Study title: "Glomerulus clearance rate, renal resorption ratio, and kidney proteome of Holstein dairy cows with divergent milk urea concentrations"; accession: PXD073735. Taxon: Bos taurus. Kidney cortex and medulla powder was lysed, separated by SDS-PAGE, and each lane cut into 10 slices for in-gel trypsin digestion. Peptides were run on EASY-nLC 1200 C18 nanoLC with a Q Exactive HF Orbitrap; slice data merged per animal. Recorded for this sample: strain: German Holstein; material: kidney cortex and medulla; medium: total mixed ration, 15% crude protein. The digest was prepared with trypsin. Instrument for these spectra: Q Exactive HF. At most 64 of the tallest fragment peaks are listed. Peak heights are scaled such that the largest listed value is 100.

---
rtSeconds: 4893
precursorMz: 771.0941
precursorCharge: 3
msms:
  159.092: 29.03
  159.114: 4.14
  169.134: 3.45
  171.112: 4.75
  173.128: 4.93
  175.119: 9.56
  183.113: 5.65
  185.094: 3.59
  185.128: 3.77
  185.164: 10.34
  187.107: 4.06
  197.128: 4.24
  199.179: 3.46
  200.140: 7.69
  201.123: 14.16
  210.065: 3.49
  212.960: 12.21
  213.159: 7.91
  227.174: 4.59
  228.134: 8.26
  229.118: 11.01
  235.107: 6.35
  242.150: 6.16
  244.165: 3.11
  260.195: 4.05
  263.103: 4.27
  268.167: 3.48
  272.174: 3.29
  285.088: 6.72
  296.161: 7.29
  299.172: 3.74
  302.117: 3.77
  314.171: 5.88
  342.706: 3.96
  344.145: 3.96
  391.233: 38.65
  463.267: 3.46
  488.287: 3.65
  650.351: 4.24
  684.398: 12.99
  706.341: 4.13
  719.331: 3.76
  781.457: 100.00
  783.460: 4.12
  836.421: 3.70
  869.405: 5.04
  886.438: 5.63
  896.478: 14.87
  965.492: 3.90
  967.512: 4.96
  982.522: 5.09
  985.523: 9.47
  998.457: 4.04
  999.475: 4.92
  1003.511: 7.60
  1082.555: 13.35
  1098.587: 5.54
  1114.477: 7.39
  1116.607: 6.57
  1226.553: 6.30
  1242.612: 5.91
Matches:
1. VIGLTTSTTELIWDPPVLAER (90%)
Modifications: none; Elemental formula: C105H171N25O33; Bonds covered: 9 of 20; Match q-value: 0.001; From protein: Receptor-type tyrosine-protein phosphatase F (PTPRF, A7MBJ4); Protein positions: 915-935; Species: Bos taurus; Precursor neutral mass: 2310.260 Da; Order taken from the database: V1-I2, G3-E10, P16-V17, L18-E20
Peak assignments: 175.119 = y1 | 488.287 = y4 | 684.398 = y6 | 342.706 = y6^2 | 781.457 = y7 | 391.233 = y7^2 | 896.478 = y8 | 1082.555 = y9 | 213.159 = b2 | 1003.511 = b10 | 1116.607 = b11 | 985.523 = b10-18 | 1098.587 = b11-18 | 185.164 = a2 | 169.134 = internal PV-28 | 171.112 = internal IG | 185.128 = internal LA | 197.128 = internal PV | 199.179 = internal LI-28 | 227.174 = internal LI | 296.161 = internal LAE-18 | 314.171 = internal LAE | 159.092 = Imm-W